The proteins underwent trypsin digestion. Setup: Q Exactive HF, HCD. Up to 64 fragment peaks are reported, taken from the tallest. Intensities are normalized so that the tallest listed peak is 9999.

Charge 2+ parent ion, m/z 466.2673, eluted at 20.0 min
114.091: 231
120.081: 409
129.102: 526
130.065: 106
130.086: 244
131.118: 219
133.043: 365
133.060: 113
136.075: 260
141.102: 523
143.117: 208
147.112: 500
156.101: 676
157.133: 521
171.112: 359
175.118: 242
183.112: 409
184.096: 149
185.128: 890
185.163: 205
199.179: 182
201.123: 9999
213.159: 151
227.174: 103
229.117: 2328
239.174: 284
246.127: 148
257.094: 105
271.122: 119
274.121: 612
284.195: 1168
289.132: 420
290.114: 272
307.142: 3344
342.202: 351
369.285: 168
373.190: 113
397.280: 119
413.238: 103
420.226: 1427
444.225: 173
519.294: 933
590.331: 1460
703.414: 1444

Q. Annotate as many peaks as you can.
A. y(1) (147.112), y(2) (307.142), y(3) (420.226), y(4) (519.294), y(5) (590.331), y(6) (703.414), b(2) (229.117), b(3) (342.202), b(4) (413.238), y(1)-H2O (129.102), y(1)-NH3 (130.086), y(2)-H2O (289.132), y(2)-NH3 (290.114), a(2) (201.123), int AV-CO (143.117), int LA-CO (157.133), int AV (171.112), int LA (185.128), int VI-CO (185.163), int IL-CO (199.179), int VI (213.159), int IL (227.174), int IC(+57.02)-CO (246.127), int IC(+57.02) (274.121), int LAV (284.195), int VIC(+57.02) (373.190), int ILAV (397.280), int AVIC(+57.02) (444.225), immonium C(cam) (133.043)

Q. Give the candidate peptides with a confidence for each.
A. DILAVIC(+57.02)K
Certainty: very high
Competing matches: none

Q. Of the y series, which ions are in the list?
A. y1, y2, y3, y4, y5 and y6.